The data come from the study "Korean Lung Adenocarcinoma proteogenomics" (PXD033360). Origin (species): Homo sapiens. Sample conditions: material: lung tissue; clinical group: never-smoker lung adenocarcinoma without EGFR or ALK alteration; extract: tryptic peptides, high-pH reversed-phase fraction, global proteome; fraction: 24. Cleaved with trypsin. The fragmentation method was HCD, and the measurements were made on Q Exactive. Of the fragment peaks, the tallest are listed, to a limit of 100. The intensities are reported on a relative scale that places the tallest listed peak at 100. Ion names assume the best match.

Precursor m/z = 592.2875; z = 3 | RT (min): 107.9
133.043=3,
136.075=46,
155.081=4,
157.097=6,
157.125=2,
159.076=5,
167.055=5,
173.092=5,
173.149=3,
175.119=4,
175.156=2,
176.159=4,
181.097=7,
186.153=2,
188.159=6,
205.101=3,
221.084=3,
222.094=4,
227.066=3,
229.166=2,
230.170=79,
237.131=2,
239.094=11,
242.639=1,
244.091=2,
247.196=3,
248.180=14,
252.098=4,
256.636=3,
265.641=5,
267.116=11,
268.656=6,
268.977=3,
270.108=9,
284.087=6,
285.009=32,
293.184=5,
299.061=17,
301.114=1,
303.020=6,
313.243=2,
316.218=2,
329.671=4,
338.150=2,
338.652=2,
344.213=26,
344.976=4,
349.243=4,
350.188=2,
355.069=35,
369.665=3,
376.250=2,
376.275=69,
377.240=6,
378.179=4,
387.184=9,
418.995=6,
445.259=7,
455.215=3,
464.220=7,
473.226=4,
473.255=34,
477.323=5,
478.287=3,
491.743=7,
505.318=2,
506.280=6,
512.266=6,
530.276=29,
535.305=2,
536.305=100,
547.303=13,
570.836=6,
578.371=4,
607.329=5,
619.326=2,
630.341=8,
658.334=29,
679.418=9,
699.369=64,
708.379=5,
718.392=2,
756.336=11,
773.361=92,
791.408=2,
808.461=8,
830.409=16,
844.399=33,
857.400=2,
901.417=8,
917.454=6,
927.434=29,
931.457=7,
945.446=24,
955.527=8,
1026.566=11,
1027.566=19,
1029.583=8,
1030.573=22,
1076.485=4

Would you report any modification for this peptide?
Yes, report a TMT 6/10/11-plex tag on the N-terminus, carbamidomethylation on C10 and a TMT 6/10/11-plex tag on K11.

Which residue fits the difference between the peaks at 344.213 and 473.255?
A residue mass of 129.043, that of glutamate (E), matches the observed gap of 129.042.

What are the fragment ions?
376.275: y1
536.305: y2
268.656: y2^2
699.369: y3
350.188: y3^2
830.409: y4
931.457: y5
344.213: b1
473.255: b2
530.276: b3
658.334: b4
773.361: b5
844.399: b6
945.446: b7
1076.485: b8
512.266: b3-H2O
756.336: b5-NH3
927.434: b7-H2O
316.218: a1
445.259: a2
630.341: a4
917.454: a7
155.081: internal AT-H2O
173.092: internal AT
244.091: internal QD
301.114: internal GQD
133.043: immonium C(cam)
136.075: immonium Y
230.170: intact tag

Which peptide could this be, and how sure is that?
[TMT6plex]-NEGQDATMYC[Carbamidomethyl]K[TMT6plex] (confidence 0.99)

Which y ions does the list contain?
y1, y2, y3, y4 and y5.

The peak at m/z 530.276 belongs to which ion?
The ion at m/z 530.276 is b3, corresponding to the first 3 residues (NEG), charge 1+.

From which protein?
Neuroplastin (NPTN, Q9Y639), residues 250 to 260.

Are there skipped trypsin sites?
The peptide contains none.